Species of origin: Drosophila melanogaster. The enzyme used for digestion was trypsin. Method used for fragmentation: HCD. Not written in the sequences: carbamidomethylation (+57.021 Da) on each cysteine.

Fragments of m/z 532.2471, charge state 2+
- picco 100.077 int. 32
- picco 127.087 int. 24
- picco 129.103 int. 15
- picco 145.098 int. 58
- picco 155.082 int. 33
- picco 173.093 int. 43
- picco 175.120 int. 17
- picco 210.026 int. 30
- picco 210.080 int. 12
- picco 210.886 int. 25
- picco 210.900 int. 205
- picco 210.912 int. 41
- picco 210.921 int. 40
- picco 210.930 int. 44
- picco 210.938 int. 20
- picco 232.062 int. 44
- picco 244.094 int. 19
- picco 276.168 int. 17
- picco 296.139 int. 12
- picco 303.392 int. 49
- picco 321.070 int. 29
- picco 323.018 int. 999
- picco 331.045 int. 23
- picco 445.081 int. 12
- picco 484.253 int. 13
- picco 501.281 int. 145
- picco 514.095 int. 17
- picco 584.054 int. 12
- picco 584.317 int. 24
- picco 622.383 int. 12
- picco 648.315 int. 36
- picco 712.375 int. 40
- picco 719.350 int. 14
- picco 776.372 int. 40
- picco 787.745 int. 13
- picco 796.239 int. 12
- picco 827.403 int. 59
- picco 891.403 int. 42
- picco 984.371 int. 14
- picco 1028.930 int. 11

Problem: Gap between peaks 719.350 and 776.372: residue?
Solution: Subtraction gives 57.022, which matches the residue mass of glycine (G) (57.021).

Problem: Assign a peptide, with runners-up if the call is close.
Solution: ATDGAM[Oxidation]PQTR - near certain, 99%

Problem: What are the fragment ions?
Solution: {"175.120": "y1", "276.168": "y2", "501.281": "y4", "648.315": "y5", "719.350": "y6", "776.372": "y7", "891.403": "y8", "173.093": "b2", "484.253": "y4-NH3", "584.317": "y5-CH4SO", "712.375": "y7-CH4SO", "827.403": "y8-CH4SO", "155.082": "b2-H2O", "145.098": "a2"}

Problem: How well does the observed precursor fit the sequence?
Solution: m/z calculated: 532.2455. Resulting error: +3.0 ppm.